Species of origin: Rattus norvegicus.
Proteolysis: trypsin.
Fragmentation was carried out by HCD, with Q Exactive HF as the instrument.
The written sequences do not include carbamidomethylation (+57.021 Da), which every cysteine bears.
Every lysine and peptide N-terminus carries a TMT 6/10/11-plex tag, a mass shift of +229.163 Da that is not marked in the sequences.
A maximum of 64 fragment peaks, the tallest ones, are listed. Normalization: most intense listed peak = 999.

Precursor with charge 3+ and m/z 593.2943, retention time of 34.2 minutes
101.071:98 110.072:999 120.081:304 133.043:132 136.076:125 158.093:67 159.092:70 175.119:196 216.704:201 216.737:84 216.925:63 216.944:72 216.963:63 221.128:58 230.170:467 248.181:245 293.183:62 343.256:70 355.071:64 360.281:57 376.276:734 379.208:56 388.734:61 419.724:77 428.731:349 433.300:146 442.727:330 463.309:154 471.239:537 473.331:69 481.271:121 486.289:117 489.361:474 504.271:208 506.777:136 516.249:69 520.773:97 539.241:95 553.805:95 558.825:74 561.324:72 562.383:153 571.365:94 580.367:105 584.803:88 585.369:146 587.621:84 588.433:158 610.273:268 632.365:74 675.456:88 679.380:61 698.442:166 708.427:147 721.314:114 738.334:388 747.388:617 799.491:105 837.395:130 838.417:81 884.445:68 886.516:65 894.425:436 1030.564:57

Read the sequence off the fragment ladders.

The precursor ion at m/z 593.2943 carries charge 3+, so its neutral mass is 1776.861 Da.

Series: y; read from: C-terminus; start: water plus a proton (19.018):
y1 175.119: +156.101 = R
y3 379.208: +204.089 = a gap (could be F + G, in either order)
y4 539.241: +160.033 = C(+57.02)
y5 610.273: +71.032 = A
y6 738.334: +128.061 = Q
y7 837.395: +99.061 = V
y8 894.425: +57.030 = G
Difference between MH+ and the last y ion: 883.44 = a stretch that the mass alone does not identify

Beginning at a proton (1.007), read the b ions from the N-terminus:
b1 343.256: +342.249 = L/I with the terminal +229.16
b ion 561.324: +218.068 = a gap (could be A + M(+15.99), or M + S, in either order)
b ion 632.365: +71.041 = A
b ion 747.388: +115.023 = D
b ion 884.445: +137.057 = H

Result: L[218.068]ADHGVQAC[204.089]R, incomplete where a mass is shown. Any L could be I.

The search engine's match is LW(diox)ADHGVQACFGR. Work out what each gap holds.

218.068 = W(diox) (calculated 218.069)
204.089 = FG (calculated 204.090)
Calculated mass 1776.857 Da; observed 1776.861 Da.

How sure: 90%
Ions assigned: 175.119 (y1 +R), 379.208 (y3 +FG), 539.241 (y4 +C), 610.273 (y5 +A), 738.334 (y6 +Q), 837.395 (y7 +V), 894.425 (y8 +G), 516.249 (y9++ +H), 343.256 (b1 +L), 561.324 (b2 +W(diox)), 632.365 (b3 +A), 747.388 (b4 +D), 884.445 (b5 +H), 442.727 (b5++), 471.239 (b6++ +G), 520.773 (b7++ +V), 584.803 (b8++ +Q), 158.093 (y1-NH3), 721.314 (y6-NH3), 587.621 (precursor-NH3+++), 101.071 (Q immonium), 110.072 (H immonium), 120.081 (F immonium), 133.043 (C(cam) immonium), 159.092 (W immonium), 230.170 (cleaved tag)